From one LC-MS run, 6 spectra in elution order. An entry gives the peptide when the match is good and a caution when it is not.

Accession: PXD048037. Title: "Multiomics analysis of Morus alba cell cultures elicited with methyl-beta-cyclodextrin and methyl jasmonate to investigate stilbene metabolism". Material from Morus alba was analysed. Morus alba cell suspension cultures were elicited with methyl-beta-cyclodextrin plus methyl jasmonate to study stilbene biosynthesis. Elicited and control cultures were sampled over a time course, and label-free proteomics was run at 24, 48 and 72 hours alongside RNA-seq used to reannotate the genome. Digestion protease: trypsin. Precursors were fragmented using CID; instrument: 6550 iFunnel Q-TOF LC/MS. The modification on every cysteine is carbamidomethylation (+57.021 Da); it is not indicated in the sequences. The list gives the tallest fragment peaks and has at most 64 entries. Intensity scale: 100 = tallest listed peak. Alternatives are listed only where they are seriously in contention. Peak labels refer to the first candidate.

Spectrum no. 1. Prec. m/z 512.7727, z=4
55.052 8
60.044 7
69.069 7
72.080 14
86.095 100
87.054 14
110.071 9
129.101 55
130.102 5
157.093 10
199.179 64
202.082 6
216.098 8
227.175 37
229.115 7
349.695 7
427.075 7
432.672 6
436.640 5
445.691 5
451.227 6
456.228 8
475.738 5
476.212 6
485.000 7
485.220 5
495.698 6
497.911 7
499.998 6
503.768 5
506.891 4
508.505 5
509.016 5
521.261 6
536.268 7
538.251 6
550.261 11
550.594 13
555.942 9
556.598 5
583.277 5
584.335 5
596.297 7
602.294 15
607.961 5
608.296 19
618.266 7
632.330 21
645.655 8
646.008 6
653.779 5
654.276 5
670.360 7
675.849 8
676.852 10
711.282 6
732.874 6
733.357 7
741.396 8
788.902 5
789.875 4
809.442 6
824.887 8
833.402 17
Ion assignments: y4+ 456.228; y6+ 670.360; y7+ 741.396; y12++ 632.330; y13++ 675.849; y14++ 732.874; y15++ 789.875; y16++ 833.402; y16+++ 555.942; y18+++ 607.961; y19+++ 645.655; b2+ 227.175; b6+ 584.335; y16-NH3++ 824.887; a2+ 199.179; p-NH3++++ 508.505; internal-SN 202.082; internal-SQ 216.098; imm. S 60.044; imm. V 72.080; imm. L/I 86.095; imm. N 87.054; imm. H 110.071
ID: IIGVSNNSGSQHLATLSGHR [near certain, 99%]
Calculated mass: 2047.0559 Da | Matched intensity: 53% | Bonds covered: 10 of 19 | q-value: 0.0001

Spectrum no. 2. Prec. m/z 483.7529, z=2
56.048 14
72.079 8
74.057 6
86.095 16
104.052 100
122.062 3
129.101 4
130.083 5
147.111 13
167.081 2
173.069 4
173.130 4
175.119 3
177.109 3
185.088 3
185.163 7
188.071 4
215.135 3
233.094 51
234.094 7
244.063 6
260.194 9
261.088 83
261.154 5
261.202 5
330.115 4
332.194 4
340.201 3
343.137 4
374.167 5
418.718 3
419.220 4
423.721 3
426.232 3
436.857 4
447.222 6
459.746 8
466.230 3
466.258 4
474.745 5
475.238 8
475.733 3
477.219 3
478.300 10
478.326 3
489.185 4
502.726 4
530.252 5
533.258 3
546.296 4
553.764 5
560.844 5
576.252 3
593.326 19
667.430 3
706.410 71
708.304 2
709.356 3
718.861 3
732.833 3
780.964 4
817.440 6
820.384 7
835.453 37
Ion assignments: y1+ 147.111; y2+ 260.194; y4+ 478.300; y5+ 593.326; y6+ 706.410; y7+ 835.453; b2+ 261.088; b3+ 374.167; b7+ 820.384; y1-H2O+ 129.101; y1-NH3+ 130.083; y7-H2O+ 817.440; a2+ 233.094; p-H2O++ 474.745; p-NH3++ 475.238; internal-AFL 332.194; internal-LDAF 447.222; imm. L/I 86.095; imm. M 104.052
ID: MELDAFLK [near certain, 99%]
Calculated mass: 965.4892 Da | Matched intensity: 71% | Bonds covered: 6 of 7 | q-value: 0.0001

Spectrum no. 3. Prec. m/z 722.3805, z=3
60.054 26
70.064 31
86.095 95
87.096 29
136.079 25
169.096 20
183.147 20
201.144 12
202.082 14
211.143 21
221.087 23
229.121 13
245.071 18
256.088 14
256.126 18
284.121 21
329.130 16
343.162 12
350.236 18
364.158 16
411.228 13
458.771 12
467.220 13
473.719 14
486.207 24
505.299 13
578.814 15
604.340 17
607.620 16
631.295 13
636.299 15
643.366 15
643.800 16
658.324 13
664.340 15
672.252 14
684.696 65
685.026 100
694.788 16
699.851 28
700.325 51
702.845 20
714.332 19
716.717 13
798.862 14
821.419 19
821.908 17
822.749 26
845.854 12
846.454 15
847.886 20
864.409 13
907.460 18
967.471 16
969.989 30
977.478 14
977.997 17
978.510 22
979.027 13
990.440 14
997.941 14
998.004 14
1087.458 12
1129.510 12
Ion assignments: y12++ 699.851; y15++ 821.419; y18++ 977.997; b2+ 211.143; b4+ 411.228; b16++ 846.454; y4-NH3++ 229.121; y6-H2O++ 343.162; a2+ 183.147; p-NH3+++ 716.717; imm. P 70.064; imm. L/I 86.095
ID: IPAEITAALEPIKDNDEAVR [very likely, 85%]
Calculated mass: 2164.1376 Da | Matched intensity: 22% | Bonds covered: 5 of 19 | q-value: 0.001

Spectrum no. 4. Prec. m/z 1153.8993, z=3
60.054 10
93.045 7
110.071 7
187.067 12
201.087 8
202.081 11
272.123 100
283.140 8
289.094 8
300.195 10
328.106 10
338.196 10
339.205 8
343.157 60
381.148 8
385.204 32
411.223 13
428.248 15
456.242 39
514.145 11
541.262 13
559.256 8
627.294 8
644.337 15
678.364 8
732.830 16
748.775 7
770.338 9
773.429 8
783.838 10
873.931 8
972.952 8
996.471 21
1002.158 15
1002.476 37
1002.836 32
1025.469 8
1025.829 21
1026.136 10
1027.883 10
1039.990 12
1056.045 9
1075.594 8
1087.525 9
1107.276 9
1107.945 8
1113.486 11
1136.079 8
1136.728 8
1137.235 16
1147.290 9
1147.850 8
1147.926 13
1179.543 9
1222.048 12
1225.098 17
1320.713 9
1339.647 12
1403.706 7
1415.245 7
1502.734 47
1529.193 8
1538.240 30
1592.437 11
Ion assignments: y9+ 1025.469; y22++ 1225.098; y27++ 1502.734; y28++ 1538.240; b2+ 201.087; b3+ 272.123; b4+ 385.204; b5+ 456.242; b13+ 1320.713; a5+ 428.248; imm. H 110.071
ID: AEAIAPTEDLPLVDVHYEGTLAETGDIFDTTR [toss-up, 60%]

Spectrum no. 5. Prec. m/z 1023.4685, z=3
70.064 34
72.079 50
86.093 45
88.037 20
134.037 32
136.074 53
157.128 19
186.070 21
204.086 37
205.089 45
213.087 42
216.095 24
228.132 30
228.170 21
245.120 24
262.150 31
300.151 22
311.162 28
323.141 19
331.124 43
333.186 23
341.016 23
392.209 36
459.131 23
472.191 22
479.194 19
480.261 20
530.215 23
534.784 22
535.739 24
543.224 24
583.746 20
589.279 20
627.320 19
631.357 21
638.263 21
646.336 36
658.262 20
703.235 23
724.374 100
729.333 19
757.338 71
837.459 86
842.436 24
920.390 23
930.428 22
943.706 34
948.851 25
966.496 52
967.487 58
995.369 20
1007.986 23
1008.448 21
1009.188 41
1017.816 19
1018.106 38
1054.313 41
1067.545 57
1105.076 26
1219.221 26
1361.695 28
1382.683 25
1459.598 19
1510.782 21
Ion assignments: y2+ 262.150; y3+ 333.186; y4+ 480.261; y5+ 627.320; y6+ 724.374; y7+ 837.459; y8+ 966.496; y9+ 1067.545; y12+ 1382.683; b3+ 300.151; b7+ 658.262; b8+ 757.338; b9+ 920.390; y2-NH3+ 245.120; a8+ 729.333; internal-QSD 331.124; imm. P 70.064; imm. V 72.079; imm. L/I 86.093; imm. Y 136.074
ID: ALDGDADVYECSYVQSDLTELPFFASR [near certain, 99%]
Calculated mass: 3067.3757 Da | Matched intensity: 41% | Bonds covered: 13 of 26 | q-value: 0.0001

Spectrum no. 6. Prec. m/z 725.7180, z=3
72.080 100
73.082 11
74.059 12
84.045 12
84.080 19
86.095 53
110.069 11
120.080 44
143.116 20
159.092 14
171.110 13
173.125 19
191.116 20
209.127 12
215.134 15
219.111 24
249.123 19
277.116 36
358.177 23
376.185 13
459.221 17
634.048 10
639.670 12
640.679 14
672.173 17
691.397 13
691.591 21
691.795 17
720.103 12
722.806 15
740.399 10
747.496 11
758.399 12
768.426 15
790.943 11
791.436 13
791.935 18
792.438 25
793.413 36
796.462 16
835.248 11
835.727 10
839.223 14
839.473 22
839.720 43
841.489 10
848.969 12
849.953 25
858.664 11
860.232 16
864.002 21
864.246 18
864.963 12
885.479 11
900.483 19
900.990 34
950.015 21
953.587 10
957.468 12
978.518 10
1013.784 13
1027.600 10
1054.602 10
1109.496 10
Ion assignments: y1++ 74.059; y15++ 793.413; y16++ 849.953; y17++ 900.483; y18++ 950.015; b2+ 277.116; b3+ 376.185; b3-H2O+ 358.177; b4-H2O+ 459.221; a2+ 249.123; imm. V 72.080; imm. E-H2O 84.045; imm. K-NH3 84.080; imm. L/I 86.095; imm. H 110.069; imm. F 120.080; imm. V iso1 73.082; y17++ iso1 900.990
ID: EFVTIADFIHEGVGITLDAK [very likely, 90%]
Calculated mass: 2174.1259 Da | Matched intensity: 43% | Bonds covered: 5 of 19 | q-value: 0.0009